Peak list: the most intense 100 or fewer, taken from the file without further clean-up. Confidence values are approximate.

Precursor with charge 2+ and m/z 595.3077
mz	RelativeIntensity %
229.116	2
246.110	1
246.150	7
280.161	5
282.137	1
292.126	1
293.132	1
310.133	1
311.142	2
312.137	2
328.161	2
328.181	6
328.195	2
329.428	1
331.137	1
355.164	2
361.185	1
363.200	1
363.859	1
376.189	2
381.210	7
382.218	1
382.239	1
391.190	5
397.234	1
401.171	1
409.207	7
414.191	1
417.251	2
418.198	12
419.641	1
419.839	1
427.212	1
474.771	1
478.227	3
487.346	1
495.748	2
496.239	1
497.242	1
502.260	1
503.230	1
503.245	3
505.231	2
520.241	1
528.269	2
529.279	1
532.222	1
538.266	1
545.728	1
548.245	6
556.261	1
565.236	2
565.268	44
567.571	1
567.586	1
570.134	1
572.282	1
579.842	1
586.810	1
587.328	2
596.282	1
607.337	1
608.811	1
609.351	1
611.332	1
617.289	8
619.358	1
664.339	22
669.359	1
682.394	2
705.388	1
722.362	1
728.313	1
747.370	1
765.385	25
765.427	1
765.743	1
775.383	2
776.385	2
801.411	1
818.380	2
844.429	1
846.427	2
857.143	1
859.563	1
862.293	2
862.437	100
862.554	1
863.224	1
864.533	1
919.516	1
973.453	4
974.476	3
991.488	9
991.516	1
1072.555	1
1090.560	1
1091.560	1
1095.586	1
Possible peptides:
1) VVEPTVFGDAR 99%
Monoisotopic mass: 1188.6139 Da
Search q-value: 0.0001
Measured neutral mass: 1188.601 Da
Identified fragments: 862.437 y8 | 565.268 y5 | 765.385 y7 | 664.339 y6 | 418.198 y4 | 991.488 y9 | 617.289 internal PTVFGD | 246.150 y2 | 328.181 b3 | 548.245 y5-NH3 | 973.453 y9-H2O | 974.476 y9-NH3 | 229.116 internal VE | 496.239 y9^2 | 586.810 precursor-NH3^2 | 747.370 y7-H2O | 401.171 y4-NH3 | 844.429 y8-H2O | 1090.560 y10 | 361.185 y3 | 1072.555 y10-H2O | 607.337 b6-H2O | 502.260 internal PTVFG

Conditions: Digestion: trypsin.